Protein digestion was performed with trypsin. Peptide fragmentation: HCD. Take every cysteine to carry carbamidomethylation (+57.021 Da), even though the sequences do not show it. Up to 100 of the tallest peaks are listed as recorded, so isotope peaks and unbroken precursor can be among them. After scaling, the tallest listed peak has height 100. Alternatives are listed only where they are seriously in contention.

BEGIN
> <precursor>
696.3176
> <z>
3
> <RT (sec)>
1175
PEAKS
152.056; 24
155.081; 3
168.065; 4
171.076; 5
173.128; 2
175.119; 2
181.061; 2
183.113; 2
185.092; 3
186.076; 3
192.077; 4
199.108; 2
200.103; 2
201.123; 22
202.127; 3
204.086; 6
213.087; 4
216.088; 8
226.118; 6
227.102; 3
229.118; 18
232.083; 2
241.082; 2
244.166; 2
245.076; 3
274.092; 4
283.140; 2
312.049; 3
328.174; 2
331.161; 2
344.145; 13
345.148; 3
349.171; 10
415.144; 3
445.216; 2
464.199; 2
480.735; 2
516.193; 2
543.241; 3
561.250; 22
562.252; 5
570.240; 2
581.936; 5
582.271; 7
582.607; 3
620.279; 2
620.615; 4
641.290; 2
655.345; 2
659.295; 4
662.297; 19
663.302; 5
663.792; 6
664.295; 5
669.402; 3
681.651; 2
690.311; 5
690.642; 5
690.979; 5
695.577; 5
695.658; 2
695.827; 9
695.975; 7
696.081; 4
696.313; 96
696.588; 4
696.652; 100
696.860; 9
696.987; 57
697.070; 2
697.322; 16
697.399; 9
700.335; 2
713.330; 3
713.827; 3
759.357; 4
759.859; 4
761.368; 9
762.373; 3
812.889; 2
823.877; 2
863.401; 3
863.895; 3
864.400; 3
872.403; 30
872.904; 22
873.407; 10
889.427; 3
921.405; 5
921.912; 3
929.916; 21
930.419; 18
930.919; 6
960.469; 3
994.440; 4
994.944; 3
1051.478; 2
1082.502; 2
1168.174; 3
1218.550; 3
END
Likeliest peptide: VEDPEGNKEEAQVTPDSDK (prob. 0.99)
PTMs: none | Elemental formula: C85H135N23O38 | Matched intensity: 79% | Backbone bonds with an ion: 13 of 18 | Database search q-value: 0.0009 | Observed mass: 2085.931 Da | Specificity: one end was not made by the enzyme | Order not fixed by the main ion series: G6-K8, S17-K19
Peak labels: int. DP-CO = 185.09 | int. TP = 199.11 | int. AQ = 200.10 | a2 = 201.12 | a2 iso1 = 202.13 | int. DP = 213.09 | int. PE = 227.10 | b2 = 229.12 | int. ED = 245.08 | y3-H2O = 331.16 | b3 = 344.15 | b3 iso1 = 345.15 | y3 = 349.17 | int. PDSD = 415.14 | y8++ = 445.22 | y4 = 464.20 | y9++ = 480.74 | y5-H2O = 543.24 | y5 = 561.25 | y5 iso1 = 562.25 | b5 = 570.24 | y16+++ = 581.94 | y16+++ iso1 = 582.27 | y16+++ iso2 = 582.61 | y17+++ = 620.28 | y17+++ iso1 = 620.62 | y6 = 662.30 | y6 iso1 = 663.30 | b12++ = 663.79 | b12++ iso1 = 664.30 | p-H2O+++ = 690.31 | p-H2O+++ iso1 = 690.64 | p-H2O+++ iso2 = 690.98 | p+++ = 696.31 | p+++ iso1 = 696.65 | p+++ iso2 = 696.99 | p+++ iso3 = 697.32 | b13++ = 713.33 | b13++ iso1 = 713.83 | y14++ = 759.36 | y14++ iso1 = 759.86 | y7 = 761.37 | y7 iso1 = 762.37 | y15++ = 823.88 | y16-H2O++ = 863.40 | y16-H2O++ iso1 = 863.90 | y16-H2O++ iso2 = 864.40 | y16++ = 872.40 | y16++ iso1 = 872.90 | y16++ iso2 = 873.41 | y8 = 889.43 | y17-NH3++ = 921.41 | y17-NH3++ iso1 = 921.91 | y17++ = 929.92 | y17++ iso1 = 930.42 | y17++ iso2 = 930.92 | y9 = 960.47 | y18++ = 994.44 | y18++ iso1 = 994.94 | y11 = 1218.55